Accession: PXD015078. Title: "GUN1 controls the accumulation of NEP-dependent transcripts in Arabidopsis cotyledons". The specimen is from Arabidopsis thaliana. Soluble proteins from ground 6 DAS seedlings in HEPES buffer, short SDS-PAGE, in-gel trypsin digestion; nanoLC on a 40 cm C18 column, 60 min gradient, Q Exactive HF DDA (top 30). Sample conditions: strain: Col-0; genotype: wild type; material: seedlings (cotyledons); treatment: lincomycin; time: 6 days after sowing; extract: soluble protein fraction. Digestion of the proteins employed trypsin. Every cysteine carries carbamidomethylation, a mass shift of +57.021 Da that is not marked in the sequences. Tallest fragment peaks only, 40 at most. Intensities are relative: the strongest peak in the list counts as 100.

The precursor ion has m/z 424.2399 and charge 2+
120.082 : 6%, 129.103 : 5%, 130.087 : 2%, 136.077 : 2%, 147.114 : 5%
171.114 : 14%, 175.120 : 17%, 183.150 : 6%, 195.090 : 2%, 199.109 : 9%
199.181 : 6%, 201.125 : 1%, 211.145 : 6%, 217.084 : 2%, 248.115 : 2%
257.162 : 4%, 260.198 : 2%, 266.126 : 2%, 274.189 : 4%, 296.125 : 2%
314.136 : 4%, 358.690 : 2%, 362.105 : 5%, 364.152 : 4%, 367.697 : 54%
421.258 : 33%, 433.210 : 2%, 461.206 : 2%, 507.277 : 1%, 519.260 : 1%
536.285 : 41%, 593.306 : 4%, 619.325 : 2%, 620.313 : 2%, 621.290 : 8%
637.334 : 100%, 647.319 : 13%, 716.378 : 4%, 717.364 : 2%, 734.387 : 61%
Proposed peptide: IPTDFVR
Conf.: very strong, 99%
Runners-up: n/a
Modifications: none; Elemental formula: C39H62N10O11; Precursor error: +6.2 ppm; Backbone bonds with an ion: 6 of 6; Neutral mass: 846.465 Da; Order taken from the database: none
Peak identities: 120.08 F immonium, 171.11 int. PT-CO, 175.12 y1, 183.15 a2, 199.11 int. PT, 211.15 b2, 217.08 int. TD, 257.16 y2-NH3, 274.19 y2, 296.13 int. PTD-H2O, 314.14 int. PTD, 358.69 y6-H2O++, 364.15 int. TDF, 367.70 y6++, 421.26 y3, 461.21 int. PTDF, 519.26 y4-NH3, 536.29 y4, 619.33 y5-H2O, 620.31 y5-NH3, 637.33 y5, 716.38 y6-H2O, 717.36 y6-NH3, 734.39 y6